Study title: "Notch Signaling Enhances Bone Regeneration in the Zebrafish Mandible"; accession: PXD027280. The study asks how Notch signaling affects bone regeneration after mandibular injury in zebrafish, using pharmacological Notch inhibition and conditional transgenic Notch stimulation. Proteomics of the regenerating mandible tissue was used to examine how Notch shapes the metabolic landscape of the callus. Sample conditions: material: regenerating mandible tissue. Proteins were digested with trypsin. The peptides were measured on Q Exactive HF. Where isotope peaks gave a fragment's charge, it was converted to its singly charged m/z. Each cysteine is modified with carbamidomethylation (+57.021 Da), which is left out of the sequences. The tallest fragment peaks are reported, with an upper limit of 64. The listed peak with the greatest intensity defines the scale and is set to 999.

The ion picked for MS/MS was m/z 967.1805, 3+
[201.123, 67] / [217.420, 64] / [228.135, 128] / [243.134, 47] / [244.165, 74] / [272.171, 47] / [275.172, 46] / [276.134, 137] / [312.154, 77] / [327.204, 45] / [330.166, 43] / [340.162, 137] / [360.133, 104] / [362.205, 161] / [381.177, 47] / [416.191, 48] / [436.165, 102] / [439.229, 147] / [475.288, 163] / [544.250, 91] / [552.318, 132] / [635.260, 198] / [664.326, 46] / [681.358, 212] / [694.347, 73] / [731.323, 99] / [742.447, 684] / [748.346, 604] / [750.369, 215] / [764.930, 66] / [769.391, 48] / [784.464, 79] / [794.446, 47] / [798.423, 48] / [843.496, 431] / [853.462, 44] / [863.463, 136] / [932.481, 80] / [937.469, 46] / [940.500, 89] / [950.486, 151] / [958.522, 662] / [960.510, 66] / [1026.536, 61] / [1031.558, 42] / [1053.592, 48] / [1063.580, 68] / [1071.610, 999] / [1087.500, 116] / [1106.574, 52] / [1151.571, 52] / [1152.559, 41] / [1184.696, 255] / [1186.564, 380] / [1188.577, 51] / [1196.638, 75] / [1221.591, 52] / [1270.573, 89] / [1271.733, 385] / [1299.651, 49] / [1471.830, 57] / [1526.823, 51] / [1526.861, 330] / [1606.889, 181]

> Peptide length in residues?
Its length is 27 residues.

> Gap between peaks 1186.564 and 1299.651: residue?
A gap of 113.087 fits leucine or isoleucine (L/I), residue mass 113.084.

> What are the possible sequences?
FQCAQLPNQVLESISIIDTPGILSGAK (confidence 0.99)

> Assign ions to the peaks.
201.123 is y2-NH3, 228.135 is internal-QV, 243.134 is internal-LE, 275.172 is y3, 276.134 is b2, 312.154 is internal-LES-H2O, 330.166 is internal-LES, 340.162 is internal-PNQ, 360.133 is internal-QCA, 362.205 is y4, 436.165 is b3, 439.229 is internal-PNQV, 475.288 is y5, 552.318 is internal-PNQVL, 635.260 is b5, 681.358 is internal-PNQVLE, 731.323 is b6-NH3, 742.447 is y8, 748.346 is b6, 843.496 is y9, 940.500 is y10-H2O, 958.522 is y10, 1053.592 is y11-H2O, 1071.610 is y11, 1087.500 is b9, 1184.696 is y12, 1186.564 is b10, 1271.733 is y13, 1299.651 is b11, 1471.830 is y15